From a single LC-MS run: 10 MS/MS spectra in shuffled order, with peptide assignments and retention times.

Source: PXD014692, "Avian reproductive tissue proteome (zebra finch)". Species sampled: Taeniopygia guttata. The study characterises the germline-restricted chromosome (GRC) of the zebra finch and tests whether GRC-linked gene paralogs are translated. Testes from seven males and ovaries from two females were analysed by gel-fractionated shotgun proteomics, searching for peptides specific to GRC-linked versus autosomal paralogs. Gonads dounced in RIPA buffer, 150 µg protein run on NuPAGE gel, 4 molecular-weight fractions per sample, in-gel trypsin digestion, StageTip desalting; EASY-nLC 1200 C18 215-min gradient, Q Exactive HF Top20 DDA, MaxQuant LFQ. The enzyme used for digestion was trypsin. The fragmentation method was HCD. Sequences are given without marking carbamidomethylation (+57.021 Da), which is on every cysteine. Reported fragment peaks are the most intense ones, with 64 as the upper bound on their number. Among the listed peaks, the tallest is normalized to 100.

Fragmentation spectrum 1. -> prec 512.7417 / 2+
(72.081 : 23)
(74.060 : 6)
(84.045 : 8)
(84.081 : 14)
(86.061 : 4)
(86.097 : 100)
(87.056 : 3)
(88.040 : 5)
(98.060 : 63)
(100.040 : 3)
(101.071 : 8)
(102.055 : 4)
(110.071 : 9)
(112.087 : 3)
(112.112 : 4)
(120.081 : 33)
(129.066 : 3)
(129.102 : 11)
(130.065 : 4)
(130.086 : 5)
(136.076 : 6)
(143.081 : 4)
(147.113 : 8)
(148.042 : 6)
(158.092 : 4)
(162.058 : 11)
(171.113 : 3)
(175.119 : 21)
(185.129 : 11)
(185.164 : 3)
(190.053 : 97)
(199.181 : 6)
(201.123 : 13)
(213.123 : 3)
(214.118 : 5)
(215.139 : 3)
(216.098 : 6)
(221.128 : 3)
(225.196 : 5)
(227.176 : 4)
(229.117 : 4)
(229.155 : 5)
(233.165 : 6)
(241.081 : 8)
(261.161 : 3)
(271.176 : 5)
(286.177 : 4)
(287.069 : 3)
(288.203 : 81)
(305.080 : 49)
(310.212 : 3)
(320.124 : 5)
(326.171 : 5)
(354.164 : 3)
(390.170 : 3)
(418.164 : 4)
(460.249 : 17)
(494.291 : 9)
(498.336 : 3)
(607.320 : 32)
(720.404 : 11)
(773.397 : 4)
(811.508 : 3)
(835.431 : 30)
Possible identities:
  (+42.01)-M(+15.99)DLFGDLR	0.99
Assigned peaks:
imm(L/I) 86.097
imm(D) 88.040
imm(R-17) 112.087
imm(F) 120.081
y1-17 158.092
a1 162.058
y1 175.119
b1 190.053
internal-DL-28 201.123
internal-DL 229.117
internal-LF-28 233.165
b2-64 241.081
internal-LF 261.161
y2-17 271.176
b2-18 287.069
y2 288.203
b2 305.080
internal-FGD 320.124
b3-64 354.164
a3 390.170
b3 418.164
y4 460.249
y5 607.320
y6 720.404
y7 835.431
Elution time: 152.6 minutes

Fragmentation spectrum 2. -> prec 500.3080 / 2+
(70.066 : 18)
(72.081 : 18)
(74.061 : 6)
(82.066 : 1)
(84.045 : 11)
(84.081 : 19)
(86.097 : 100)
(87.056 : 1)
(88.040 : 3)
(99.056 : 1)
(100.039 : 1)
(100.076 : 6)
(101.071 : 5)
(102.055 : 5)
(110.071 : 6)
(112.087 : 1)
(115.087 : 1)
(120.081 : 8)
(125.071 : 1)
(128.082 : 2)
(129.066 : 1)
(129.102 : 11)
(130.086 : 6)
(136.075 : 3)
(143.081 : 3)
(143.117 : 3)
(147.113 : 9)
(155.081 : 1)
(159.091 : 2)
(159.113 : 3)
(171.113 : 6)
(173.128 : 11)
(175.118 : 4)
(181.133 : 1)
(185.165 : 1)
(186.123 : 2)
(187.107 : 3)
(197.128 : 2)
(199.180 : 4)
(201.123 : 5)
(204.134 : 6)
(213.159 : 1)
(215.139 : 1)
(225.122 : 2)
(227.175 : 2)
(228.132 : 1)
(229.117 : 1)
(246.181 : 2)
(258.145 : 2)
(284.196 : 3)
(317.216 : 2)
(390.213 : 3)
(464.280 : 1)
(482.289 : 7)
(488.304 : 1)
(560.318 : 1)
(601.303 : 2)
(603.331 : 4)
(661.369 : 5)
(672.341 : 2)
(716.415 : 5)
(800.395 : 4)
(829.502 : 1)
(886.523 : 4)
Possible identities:
  LGLLDIEVK	0.99
Assigned peaks:
imm(V) 72.081
imm(E-18) 84.045
imm(K-17) 84.081
imm(L/I) 86.097
imm(D) 88.040
imm(E) 102.055
y1-18 129.102
y1-17 130.086
a2 143.117
y1 147.113
b2 171.113
internal-LL-28 199.180
internal-LD-28 201.123
internal-LL 227.175
internal-LD 229.117
y2 246.181
b3 284.196
y4 488.304
y5 603.331
y6 716.415
y7 829.502
y8 886.523
Elution time: 146.7 minutes

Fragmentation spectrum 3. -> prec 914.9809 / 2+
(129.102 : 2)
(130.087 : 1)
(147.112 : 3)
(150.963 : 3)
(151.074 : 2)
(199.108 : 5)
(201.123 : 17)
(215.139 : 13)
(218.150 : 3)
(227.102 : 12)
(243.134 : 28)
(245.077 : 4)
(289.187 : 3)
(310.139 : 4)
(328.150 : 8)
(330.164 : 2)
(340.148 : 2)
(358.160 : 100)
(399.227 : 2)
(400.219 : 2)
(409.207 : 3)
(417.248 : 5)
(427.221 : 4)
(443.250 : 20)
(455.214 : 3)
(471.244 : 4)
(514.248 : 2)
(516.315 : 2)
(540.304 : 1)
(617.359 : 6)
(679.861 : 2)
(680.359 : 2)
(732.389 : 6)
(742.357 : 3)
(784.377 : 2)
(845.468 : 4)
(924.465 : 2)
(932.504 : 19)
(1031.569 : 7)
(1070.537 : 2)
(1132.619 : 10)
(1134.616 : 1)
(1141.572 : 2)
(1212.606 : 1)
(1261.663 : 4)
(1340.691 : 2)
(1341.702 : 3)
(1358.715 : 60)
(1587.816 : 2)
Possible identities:
  LEDIPETVSLDTVQAAK	0.99
Assigned peaks:
y1-18 129.102
y1-17 130.087
y1 147.112
internal-PE-28 199.108
y2-17 201.123
a2 215.139
y2 218.150
internal-PE 227.102
b2 243.134
internal-ED 245.077
y3 289.187
internal-PET-18 310.139
internal-PET 328.150
a3 330.164
b3-18 340.148
b3 358.160
y4-17 400.219
y4 417.248
internal-PETV 427.221
a4 443.250
internal-EDIP 455.214
b4 471.244
internal-PETVS 514.248
y5 516.315
y6 617.359
y13^2 679.861
y13^2 M+1 680.359
y7 732.389
y8 845.468
y9 932.504
y10 1031.569
y11 1132.619
b11 1212.606
y12 1261.663
y13 1358.715
Elution time: 136.9 minutes

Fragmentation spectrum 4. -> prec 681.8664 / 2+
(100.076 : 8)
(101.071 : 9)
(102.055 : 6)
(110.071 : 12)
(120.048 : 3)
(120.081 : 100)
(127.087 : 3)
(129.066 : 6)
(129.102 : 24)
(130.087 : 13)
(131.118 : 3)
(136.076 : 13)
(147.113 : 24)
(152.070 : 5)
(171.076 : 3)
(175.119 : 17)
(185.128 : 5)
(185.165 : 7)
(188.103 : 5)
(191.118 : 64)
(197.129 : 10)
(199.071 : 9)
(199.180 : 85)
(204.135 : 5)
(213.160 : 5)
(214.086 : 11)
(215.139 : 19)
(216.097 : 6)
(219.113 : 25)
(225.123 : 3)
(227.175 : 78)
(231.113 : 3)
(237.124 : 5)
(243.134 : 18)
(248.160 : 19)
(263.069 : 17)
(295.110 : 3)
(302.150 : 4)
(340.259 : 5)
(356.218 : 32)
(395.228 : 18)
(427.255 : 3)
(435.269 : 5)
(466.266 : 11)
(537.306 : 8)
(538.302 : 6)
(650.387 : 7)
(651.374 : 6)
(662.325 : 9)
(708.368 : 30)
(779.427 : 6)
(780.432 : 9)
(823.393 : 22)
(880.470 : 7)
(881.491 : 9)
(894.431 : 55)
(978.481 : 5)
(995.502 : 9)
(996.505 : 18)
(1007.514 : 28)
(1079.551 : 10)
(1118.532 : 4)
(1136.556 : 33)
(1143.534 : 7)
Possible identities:
  LLEIADGSEFLR	0.99
Assigned peaks:
imm(E) 102.055
imm(F) 120.081
y1 175.119
internal-IA 185.128
a2 199.180
internal-LE-28 215.139
internal-LE-18 225.123
b2 227.175
internal-LE 243.134
b3 356.218
internal-LEIA 427.255
y3 435.269
y6 708.368
y7 823.393
y8 894.431
y9 1007.514
y10 1136.556
Likely co-fragmented peptide: AFM(+15.99)DTELAAFTK [z=2] - y1 147.113, b2 219.113, y2 248.160, y3 395.228, y4 466.266, y5 537.306, y6 650.387, y7 779.427, y8 880.470, y9 995.502
Elution time: 151.4 minutes

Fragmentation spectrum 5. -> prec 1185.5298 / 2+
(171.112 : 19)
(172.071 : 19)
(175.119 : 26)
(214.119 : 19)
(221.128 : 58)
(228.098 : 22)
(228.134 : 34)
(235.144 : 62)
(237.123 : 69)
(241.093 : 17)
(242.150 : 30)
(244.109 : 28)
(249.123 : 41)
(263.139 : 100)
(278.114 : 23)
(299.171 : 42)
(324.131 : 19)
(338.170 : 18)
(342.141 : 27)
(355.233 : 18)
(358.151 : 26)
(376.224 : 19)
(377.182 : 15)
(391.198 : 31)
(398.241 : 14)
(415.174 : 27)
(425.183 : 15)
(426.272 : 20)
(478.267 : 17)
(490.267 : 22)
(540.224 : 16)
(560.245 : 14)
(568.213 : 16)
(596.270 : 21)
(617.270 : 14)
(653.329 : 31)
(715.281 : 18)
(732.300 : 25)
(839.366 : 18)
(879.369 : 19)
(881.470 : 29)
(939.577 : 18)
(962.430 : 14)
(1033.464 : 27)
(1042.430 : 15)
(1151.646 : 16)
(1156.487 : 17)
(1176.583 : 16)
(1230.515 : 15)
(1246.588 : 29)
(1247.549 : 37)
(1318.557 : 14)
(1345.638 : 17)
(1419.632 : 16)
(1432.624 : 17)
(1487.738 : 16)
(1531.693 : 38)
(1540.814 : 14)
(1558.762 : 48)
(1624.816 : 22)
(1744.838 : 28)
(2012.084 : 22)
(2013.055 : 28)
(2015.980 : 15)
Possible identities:
  VYINYFDM(+15.99)NAANVGWNGSTFA	0.99
Assigned peaks:
a2 235.144
y2 237.123
b2 263.139
y3 338.170
internal-GWN 358.151
b3 376.224
internal-YIN 391.198
internal-GWNG 415.174
internal-NYF 425.183
b4 490.267
y6 596.270
b5 653.329
y8 839.366
b10-17 1230.515
b10 1247.549
b12 1432.624
b13 1531.693
Elution time: 188.8 minutes

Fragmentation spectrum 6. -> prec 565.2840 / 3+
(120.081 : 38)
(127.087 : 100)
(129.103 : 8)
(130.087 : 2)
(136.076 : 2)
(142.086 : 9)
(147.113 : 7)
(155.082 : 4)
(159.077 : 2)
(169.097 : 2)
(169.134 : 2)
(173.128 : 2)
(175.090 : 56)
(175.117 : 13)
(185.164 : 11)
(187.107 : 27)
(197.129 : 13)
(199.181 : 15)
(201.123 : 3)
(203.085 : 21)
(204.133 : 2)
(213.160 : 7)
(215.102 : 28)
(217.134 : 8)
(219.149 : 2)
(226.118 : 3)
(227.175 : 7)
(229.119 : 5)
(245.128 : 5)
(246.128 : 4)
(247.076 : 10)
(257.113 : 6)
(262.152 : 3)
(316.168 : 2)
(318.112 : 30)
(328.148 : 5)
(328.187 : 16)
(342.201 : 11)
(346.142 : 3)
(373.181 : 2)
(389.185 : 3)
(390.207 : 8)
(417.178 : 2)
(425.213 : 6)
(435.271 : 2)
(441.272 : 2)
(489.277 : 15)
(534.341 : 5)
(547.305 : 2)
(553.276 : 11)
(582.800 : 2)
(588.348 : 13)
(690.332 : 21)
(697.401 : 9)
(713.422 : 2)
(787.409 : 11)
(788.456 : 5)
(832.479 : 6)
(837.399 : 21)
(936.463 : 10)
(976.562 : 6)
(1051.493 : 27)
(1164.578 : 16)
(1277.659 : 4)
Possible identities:
  AMDVIIDVFHQYSR	0.99
Assigned peaks:
imm(F) 120.081
imm(Y) 136.076
a2 175.090
y1 175.117
internal-VI-28 185.164
internal-DV-28 187.107
internal-II-28 199.181
internal-ID-28 201.123
b2 203.085
internal-VI 213.160
internal-DV 215.102
internal-II 227.175
internal-ID 229.119
y2-17 245.128
internal-MD 247.076
y2 262.152
b3 318.112
internal-DVI 328.187
internal-IID 342.201
internal-MDV 346.142
a4 389.185
b4 417.178
y3 425.213
internal-DVII 441.272
y4 553.276
y9^2 582.800
y5 690.332
y6 837.399
y7 936.463
y8 1051.493
y9 1164.578
y10 1277.659
Elution time: 174.9 minutes

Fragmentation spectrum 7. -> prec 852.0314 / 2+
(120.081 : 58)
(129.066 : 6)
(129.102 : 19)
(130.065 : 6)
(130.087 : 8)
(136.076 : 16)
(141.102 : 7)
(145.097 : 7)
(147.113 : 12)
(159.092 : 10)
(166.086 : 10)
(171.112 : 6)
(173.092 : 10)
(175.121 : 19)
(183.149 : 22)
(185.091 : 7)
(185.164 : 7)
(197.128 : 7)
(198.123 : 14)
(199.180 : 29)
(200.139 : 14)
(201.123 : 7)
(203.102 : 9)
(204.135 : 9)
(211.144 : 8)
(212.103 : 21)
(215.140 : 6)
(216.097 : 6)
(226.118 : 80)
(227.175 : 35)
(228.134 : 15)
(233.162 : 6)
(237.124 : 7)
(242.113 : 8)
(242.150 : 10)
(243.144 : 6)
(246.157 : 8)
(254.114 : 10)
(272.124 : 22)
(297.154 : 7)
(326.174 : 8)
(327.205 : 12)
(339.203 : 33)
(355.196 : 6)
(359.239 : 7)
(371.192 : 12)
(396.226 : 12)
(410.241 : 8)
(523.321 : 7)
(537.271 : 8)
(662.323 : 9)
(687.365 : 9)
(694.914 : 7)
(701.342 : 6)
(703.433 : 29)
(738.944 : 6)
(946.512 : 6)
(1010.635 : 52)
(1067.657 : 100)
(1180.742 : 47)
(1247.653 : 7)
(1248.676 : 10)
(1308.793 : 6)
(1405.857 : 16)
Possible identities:
  LLAPQLGPGSALLLLAR	0.99
Assigned peaks:
y1 175.121
a2 199.180
internal-GPG 212.103
internal-GSA 216.097
b2 227.175
internal-PGS 242.113
y2 246.157
internal-APQ 297.154
internal-PQL 339.203
y3 359.239
internal-PQLG 396.226
internal-LAPQ 410.241
b5 523.321
y14-17^2 694.914
y14^2 703.433
y15^2 738.944
y10 1010.635
y11 1067.657
y12 1180.742
y13 1308.793
y14 1405.857
Elution time: 203.8 minutes

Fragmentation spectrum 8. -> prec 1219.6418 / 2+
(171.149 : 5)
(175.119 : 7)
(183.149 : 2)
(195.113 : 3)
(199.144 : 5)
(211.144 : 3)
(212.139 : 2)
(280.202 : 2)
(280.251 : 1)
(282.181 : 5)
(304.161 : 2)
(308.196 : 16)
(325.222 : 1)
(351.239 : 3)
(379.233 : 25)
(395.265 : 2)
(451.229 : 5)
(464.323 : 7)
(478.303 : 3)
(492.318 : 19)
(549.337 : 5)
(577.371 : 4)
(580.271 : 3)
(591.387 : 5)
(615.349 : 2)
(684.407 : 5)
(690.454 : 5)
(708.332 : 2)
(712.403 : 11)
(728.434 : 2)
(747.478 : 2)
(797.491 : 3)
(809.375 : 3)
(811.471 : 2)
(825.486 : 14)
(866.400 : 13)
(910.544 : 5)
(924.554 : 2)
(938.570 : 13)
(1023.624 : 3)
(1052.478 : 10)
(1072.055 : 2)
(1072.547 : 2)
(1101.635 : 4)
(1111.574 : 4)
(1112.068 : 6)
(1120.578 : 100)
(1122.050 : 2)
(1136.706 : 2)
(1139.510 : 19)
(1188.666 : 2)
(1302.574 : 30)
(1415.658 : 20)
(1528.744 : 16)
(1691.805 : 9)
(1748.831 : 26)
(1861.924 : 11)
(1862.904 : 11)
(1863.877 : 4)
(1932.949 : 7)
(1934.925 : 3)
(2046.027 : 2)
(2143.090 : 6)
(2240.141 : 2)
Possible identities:
  VVPPLALGYLIYSWGTQEFER	0.99
Assigned peaks:
a2 171.149
y1 175.119
internal-PL-28 183.149
internal-PP 195.113
b2 199.144
internal-PL 211.144
internal-PLA 282.181
y2 304.161
internal-PPL 308.196
internal-PPLA 379.233
internal-PLAL 395.265
y3 451.229
internal-PPLAL 492.318
internal-PPLALG 549.337
b6 577.371
y4 580.271
internal-PLALGY 615.349
b7 690.454
y5 708.332
b8 747.478
y6 809.375
y7 866.400
b9 910.544
b10 1023.624
y8 1052.478
y18^2 1072.055
y19-18^2 1111.574
y19-17^2 1112.068
y19^2 1120.578
b11 1136.706
y9 1139.510
y10 1302.574
y11 1415.658
y12 1528.744
y13 1691.805
y14 1748.831
y15 1861.924
y16 1932.949
y17 2046.027
y18 2143.090
y19 2240.141
Elution time: 217.2 minutes

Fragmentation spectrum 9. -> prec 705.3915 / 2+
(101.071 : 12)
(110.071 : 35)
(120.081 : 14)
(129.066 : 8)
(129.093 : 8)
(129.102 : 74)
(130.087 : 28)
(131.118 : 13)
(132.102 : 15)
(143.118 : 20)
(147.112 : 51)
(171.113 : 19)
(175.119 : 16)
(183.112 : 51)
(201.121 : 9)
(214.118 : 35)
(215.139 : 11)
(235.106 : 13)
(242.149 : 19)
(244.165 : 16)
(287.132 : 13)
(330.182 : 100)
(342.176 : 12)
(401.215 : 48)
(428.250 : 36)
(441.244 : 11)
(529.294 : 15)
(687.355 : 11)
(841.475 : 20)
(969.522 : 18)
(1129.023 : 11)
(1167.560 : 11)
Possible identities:
  VAGNVQAQITPSPK	0.99
Assigned peaks:
imm(Q) 101.071
y1-18 129.102
y1-17 130.087
a2 143.118
y1 147.112
b2 171.113
y2 244.165
b4 342.176
y4 428.250
b5 441.244
y5 529.294
y8 841.475
Elution time: 47.3 minutes

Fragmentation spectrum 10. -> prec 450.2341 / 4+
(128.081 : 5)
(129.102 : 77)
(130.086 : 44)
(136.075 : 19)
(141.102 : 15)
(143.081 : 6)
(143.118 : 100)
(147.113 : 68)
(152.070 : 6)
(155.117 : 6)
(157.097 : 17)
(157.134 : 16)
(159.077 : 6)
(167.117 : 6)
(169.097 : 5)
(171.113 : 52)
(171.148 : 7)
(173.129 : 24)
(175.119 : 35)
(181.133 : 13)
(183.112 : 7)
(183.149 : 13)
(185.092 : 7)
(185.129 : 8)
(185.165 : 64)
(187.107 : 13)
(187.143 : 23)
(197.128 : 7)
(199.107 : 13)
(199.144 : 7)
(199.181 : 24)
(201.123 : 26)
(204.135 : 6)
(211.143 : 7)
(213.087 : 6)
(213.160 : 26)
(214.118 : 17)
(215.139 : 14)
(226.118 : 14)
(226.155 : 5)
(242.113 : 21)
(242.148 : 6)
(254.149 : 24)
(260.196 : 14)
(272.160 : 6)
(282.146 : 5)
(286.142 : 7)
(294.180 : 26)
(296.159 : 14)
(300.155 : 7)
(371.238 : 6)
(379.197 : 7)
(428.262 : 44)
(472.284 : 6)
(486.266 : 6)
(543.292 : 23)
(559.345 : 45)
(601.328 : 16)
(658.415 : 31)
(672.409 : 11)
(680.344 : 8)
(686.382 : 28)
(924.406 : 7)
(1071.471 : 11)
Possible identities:
  VGTLLDKFDEHDGPVR	0.99
Assigned peaks:
a2 129.102
b2 157.097
y1 175.119
y3 371.238
y4 428.262
b9-18^2 486.266
y5 543.292
y6 680.344
y8 924.406
y9 1071.471
Elution time: 83.8 minutes